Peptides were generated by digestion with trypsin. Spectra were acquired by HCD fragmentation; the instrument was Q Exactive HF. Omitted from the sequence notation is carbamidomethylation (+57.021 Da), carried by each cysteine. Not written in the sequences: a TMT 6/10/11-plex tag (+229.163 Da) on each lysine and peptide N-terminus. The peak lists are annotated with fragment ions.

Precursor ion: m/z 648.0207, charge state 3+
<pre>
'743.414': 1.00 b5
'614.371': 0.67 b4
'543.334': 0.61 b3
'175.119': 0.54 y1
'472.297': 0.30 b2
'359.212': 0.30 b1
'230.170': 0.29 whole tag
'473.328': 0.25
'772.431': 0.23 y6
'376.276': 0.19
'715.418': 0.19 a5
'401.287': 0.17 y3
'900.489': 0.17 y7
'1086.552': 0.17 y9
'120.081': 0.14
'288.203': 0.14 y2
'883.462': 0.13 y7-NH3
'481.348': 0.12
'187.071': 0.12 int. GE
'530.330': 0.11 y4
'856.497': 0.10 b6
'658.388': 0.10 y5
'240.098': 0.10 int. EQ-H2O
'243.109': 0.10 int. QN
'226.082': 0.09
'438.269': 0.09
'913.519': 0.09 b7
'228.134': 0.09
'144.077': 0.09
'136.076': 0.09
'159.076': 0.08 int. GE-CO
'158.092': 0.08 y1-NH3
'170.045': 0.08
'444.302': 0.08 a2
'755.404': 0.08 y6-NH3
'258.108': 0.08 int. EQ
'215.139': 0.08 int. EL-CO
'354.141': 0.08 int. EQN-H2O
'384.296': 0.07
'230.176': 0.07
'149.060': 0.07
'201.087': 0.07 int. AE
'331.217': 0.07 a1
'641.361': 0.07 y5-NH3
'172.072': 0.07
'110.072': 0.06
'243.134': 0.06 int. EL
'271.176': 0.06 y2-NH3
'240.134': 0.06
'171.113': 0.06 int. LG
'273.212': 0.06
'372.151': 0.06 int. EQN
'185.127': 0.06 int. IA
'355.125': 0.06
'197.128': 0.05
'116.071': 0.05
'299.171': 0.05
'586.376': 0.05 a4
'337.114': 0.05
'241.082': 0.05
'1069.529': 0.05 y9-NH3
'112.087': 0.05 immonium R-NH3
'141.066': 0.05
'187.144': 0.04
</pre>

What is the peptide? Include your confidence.
EIAAELGEQNQELIR, probability 99%

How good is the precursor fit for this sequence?
The theoretical m/z is 648.0196, which gives an error of +1.7 ppm.

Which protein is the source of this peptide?
Nucleolar protein 9 (NOP9, Q86U38), residues 579 to 593.

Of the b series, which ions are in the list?
b1, b2, b3, b4, b5, b6 and b7.

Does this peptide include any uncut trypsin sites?
It has none.